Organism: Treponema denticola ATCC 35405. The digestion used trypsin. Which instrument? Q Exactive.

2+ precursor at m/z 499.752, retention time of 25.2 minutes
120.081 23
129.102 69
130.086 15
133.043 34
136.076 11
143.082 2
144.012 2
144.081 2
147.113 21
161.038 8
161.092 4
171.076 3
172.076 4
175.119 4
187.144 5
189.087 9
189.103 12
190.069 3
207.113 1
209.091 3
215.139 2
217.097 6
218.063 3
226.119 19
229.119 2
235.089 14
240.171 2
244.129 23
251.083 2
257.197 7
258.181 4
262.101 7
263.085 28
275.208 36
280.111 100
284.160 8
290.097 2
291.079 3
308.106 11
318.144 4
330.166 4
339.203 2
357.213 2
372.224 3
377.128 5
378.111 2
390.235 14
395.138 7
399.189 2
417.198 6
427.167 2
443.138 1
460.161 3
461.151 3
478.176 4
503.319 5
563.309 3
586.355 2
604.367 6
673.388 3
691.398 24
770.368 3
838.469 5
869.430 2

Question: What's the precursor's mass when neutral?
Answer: 997.489 Da, from (m/z − 1.00728) × 2.

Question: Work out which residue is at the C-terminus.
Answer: The residue is lysine (K).

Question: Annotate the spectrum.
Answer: 147.113 -> y1 +K, 275.208 -> y2 +K, 390.235 -> y3 +D, 503.319 -> y4 +I, 604.367 -> y5 +T, 691.398 -> y6 +S, 838.469 -> y7 +F, 308.106 -> b2 +C(+57.02)F, 395.138 -> b3 +S, 129.102 -> y1-H2O, 130.086 -> y1-NH3, 257.197 -> y2-H2O, 258.181 -> y2-NH3, 372.224 -> y3-H2O, 586.355 -> y5-H2O, 673.388 -> y6-H2O, 290.097 -> b2-H2O, 377.128 -> b3-H2O, 478.176 -> b4-H2O, 133.043 -> a1, 280.111 -> a2, 161.092 -> int(ST-CO), 171.076 -> int(ST-H2O), 187.144 -> int(TI-CO), 189.087 -> int(ST), 215.139 -> int(TI), 229.119 -> int(ID), 244.129 -> int(DK), 330.166 -> int(TID), 357.213 -> int(IDK), 417.198 -> int(STID), 120.081 -> imm. F

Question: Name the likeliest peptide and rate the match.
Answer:
1) C(+57.02)FSTIDKK - very high, 99%

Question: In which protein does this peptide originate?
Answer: Uncharacterized protein (TDE_0537, Q73QA6), residues 166 to 173.

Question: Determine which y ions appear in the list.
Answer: y1, y2, y3, y4, y5, y6 and y7.

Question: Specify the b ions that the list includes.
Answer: b2 and b3.